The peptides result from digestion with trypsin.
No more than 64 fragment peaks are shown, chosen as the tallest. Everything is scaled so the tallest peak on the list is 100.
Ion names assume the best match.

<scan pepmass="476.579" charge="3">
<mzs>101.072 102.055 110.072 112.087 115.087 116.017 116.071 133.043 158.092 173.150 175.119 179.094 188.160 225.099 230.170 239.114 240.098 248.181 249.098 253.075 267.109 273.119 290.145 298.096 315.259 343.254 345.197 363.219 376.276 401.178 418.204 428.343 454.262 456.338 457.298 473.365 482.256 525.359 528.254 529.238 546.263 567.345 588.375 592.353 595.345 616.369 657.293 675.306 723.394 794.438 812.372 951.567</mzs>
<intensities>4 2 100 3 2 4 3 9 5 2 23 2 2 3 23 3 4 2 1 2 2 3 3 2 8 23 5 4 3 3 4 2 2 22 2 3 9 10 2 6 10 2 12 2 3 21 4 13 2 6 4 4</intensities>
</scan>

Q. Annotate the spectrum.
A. 175.119 -> y1+ +R, 290.145 -> y2+ +D, 418.204 -> y3+ +Q, 546.263 -> y4+ +Q, 675.306 -> y5+ +E, 812.372 -> y6+ +H, 343.254 -> b1+ +(tmt)-I, 456.338 -> b2+ +L, 616.369 -> b3+ +C(cam), 158.092 -> y1-NH3+, 273.119 -> y2-NH3+, 401.178 -> y3-NH3+, 528.254 -> y4-H2O+, 529.238 -> y4-NH3+, 657.293 -> y5-H2O+, 315.259 -> a1+, 428.343 -> a2+, 588.375 -> a3+, 239.114 -> internal-HE-CO, 249.098 -> internal-HE-H2O, 267.109 -> internal-HE, 298.096 -> internal-C(cam)H, 101.072 -> imm Q, 102.055 -> imm E, 110.072 -> imm H, 112.087 -> imm R-NH3, 133.043 -> imm C(cam), 230.170 -> whole tag

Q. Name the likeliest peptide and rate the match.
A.
1. (tmt)-ILC(cam)HEQQDR - very strong, 99%

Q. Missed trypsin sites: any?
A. No, none.

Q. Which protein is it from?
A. Serine/threonine-protein kinase 16 (STK16, O75716), residues 51 to 59.

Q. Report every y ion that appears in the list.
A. y1, y2, y3, y4, y5 and y6.